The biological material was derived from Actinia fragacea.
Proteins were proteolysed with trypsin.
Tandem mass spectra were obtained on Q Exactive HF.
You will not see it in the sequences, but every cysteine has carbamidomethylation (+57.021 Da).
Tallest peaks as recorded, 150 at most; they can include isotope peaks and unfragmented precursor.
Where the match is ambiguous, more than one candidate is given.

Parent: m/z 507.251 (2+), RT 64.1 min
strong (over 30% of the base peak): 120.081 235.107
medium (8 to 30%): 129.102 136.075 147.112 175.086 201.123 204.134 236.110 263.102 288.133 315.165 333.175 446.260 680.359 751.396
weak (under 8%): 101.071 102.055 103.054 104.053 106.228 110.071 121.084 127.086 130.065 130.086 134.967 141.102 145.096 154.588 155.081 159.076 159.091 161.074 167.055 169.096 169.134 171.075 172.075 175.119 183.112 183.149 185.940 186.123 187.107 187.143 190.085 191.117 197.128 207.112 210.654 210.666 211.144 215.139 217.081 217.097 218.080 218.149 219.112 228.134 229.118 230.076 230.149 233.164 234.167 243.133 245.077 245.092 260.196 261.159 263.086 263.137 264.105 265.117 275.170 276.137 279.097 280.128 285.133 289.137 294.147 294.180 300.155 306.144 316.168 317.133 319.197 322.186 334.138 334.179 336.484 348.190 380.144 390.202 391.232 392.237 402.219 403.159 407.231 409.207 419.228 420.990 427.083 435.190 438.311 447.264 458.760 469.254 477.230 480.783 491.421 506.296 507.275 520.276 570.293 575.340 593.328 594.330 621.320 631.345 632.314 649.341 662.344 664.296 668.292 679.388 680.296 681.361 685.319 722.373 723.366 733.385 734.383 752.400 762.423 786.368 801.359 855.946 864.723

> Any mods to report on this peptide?
Nope.

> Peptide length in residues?
The peptide has 9 residues.

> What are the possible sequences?
* DFASFIEGK (confidence 0.99)

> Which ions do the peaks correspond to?
102.055 imm(E), 120.081 imm(F), 121.084 imm(F) isotope, 129.102 y1-H2O, 130.086 y1-NH3, 147.112 y1, 159.076 AS internal, 186.123 y2-H2O, 187.107 y2-NH3, 191.117 FA-CO internal, 204.134 y2, 215.139 IE-CO internal, 219.112 FA internal, 233.164 FI-CO internal, 234.167 FI-CO internal isotope, 235.107 a2, 236.110 a2 isotope, 243.133 IE internal, 245.092 b2-H2O, 261.159 FI internal, 263.102 b2, 264.105 b2 isotope, 300.155 IEG internal, 306.144 a3, 315.165 y3-H2O, 316.168 y3-H2O isotope, 333.175 y3, 334.138 b3, 334.179 y3 isotope, 348.190 SFI internal, 390.202 FIE internal, 403.159 b4-H2O, 419.228 ASFI internal, 446.260 y4, 447.264 y4 isotope, 477.230 SFIE internal, 593.328 y5, 594.330 y5 isotope, 662.344 y6-H2O, 680.359 y6, 681.361 y6 isotope, 733.385 y7-H2O, 734.383 y7-H2O isotope, 751.396 y7, 752.400 y7 isotope